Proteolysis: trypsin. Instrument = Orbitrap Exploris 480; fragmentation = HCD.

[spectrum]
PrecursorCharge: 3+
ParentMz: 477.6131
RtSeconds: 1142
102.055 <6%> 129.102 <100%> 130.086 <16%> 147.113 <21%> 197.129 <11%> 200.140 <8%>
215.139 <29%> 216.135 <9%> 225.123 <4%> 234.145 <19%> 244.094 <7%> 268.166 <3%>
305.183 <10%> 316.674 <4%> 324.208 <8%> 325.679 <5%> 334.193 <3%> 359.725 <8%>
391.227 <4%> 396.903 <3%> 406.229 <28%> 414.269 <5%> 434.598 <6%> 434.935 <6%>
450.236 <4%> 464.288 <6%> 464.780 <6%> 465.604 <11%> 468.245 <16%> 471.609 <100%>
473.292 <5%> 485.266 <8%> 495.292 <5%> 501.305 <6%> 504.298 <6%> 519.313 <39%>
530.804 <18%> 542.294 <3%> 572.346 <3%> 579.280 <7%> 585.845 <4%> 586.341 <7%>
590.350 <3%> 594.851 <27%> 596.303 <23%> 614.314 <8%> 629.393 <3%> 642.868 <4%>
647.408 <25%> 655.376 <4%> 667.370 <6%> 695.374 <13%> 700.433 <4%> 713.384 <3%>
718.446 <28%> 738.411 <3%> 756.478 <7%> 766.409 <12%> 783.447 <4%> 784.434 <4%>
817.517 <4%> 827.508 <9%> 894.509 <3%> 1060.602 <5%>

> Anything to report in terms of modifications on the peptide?
No.

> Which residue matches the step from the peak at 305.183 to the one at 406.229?
The interval measures 101.046 and matches threonine (T), residue mass 101.048.

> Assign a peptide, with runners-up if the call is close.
{"ELKDQVAKLTASK": "99%"}

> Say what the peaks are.
102.055 (a1), 129.102 (y1-18), 130.086 (y1-17), 147.113 (y1), 200.140 (int. AK), 215.139 (a2), 216.135 (y2-18), 225.123 (b2-18), 234.145 (y2), 244.094 (int. DQ), 305.183 (y3), 324.208 (y6^2), 359.725 (y7^2), 396.903 (y11^3), 406.229 (y4), 414.269 (int. AKLT), 434.598 (y12^3), 434.935 (y12^3+i), 464.288 (y9-18^2), 464.780 (y9-17^2), 468.245 (b4-18), 471.609 (precursor-18^3), 473.292 (y9^2), 501.305 (y5-18), 504.298 (b9-18^2), 519.313 (y5), 530.804 (y10^2), 585.845 (y11-18^2), 586.341 (y11-17^2), 594.851 (y11^2), 596.303 (b5-18), 614.314 (b5), 629.393 (y6-18), 642.868 (b12^2), 647.408 (y6), 695.374 (b6-18), 700.433 (y7-18), 713.384 (b6), 718.446 (y7), 766.409 (b7-18), 817.517 (y8), 894.509 (b8-18), 1060.602 (y10)